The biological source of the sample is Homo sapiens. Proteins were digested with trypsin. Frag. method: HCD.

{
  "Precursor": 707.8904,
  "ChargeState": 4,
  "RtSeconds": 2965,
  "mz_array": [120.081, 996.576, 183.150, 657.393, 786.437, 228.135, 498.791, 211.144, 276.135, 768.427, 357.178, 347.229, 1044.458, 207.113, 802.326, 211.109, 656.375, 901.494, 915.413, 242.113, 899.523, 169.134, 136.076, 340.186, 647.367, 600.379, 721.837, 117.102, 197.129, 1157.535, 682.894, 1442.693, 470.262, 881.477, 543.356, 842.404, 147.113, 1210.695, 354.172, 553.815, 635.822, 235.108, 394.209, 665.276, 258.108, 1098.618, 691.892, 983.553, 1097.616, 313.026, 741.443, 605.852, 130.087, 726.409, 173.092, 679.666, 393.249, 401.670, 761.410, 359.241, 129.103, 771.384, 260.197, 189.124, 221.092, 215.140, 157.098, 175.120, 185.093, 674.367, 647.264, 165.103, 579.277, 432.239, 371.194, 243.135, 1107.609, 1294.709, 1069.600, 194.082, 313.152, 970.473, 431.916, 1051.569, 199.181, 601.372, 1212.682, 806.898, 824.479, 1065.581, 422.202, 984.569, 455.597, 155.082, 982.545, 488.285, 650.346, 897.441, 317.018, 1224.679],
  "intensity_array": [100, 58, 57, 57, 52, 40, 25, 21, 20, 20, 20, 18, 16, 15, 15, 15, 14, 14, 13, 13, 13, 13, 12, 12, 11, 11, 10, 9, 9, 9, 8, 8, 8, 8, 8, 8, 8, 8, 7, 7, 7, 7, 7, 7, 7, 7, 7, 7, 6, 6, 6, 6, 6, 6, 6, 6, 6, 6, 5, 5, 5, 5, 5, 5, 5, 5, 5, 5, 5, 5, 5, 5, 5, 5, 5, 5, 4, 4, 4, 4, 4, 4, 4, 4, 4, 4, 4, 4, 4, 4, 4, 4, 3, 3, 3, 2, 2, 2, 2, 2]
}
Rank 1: VQELFQRPVLTASSFQPIEGGPVSLK via the M+1 peak (confidence 0.90)
PTMs: none; Share of listed intensity explained: 70%; Bonds covered: 17 of 25; Protein: Fc receptor-like protein 2 (FCRL2, Q96LA5); Protein positions: 102-127; Measured neutral mass: 2827.532 Da (M+1 peak)
Peak annotations:
- y1, 147.113
- y2, 260.197
- y3, 347.229
- y5, 543.356
- y6, 600.379
- y7, 657.393
- y8, 786.437
- y9, 899.523
- y10, 996.576
- y10++, 498.791
- b2, 228.135
- b3, 357.178
- b4, 470.262
- b7, 901.494
- b9, 1097.616
- b10, 1210.695
- b10++, 605.852
- b11++, 656.375
- b12++, 691.892
- y1-H2O, 129.103
- y1-NH3, 130.087
- y4-NH3++, 215.140
- y8-H2O, 768.427
- y11-NH3, 1107.609
- y11-H2O++, 553.815
- b2-NH3, 211.109
- b11-NH3, 1294.709
- b11-H2O++, 647.367
- b12-H2O++, 682.894
- b13-H2O++, 726.409
- int GP, 155.082
- int PV-CO, 169.134
- int TA, 173.092
- int PI-CO, 183.150
- int PV, 197.129
- int SF-CO, 207.113
- int PI, 211.144
- int SF, 235.108
- int EL, 243.135
- int QE, 258.108
- int FQ, 276.135
- int PIE, 340.186
- int QEL, 371.194
- int FQR, 432.239
- F immonium, 120.081
- b9 13C, 1098.618